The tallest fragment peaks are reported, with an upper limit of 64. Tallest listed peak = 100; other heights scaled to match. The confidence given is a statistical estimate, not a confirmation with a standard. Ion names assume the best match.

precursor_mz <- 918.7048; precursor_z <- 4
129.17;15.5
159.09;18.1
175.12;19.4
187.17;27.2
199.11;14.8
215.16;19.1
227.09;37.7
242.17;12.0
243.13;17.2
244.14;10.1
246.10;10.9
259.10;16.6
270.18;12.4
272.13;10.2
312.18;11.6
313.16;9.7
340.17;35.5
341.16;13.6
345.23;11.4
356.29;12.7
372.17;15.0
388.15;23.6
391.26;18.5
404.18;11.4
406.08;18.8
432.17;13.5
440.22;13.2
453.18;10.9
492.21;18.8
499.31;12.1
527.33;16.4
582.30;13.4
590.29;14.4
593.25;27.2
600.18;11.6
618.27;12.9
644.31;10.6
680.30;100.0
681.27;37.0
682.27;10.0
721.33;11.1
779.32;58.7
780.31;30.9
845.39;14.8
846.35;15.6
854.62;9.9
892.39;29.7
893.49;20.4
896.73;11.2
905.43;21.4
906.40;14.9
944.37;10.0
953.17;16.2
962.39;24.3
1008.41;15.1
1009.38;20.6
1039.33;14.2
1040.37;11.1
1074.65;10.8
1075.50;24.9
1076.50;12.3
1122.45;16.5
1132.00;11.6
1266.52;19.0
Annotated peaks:
y1 +R 175.12
y3 +SE 391.26
y4 +T 492.21
y5 +T 593.25
y6 +S 680.30
y7 +V 779.32
y8 +L 892.39
b2 +TL 215.16
b3 +G 272.13
b4 +C[Carbamidomethyl] 432.17
b5 +W 618.27
b17++ 905.43
b21++ 1132.00
b18-H2O++ 953.17
a2 187.17
a4 404.18
a5 590.29
Imm-W 159.09
y6 iso1 681.27
y7 iso1 780.31
y8 iso1 893.49
Ranked matches:
1. TLGC[Carbamidomethyl]WPLTGAVESHAQTLPEIIEEM[Oxidation]LVSTTSER (99%)
Matched intensity: 45%
Bonds covered: 13 of 32
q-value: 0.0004
Residues whose order the peaks leave open: T1-L2, P6-T17, L18-I21, I22-M25, S31-E32

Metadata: Species sampled: Salmonella phage SPN3US. The sample: material: cells; medium: M9CA medium with glucose. Digestion of the proteins employed trypsin. Spectra were acquired on Orbitrap Fusion Lumos. Expect fragment mass errors of up to 0.5 m/z.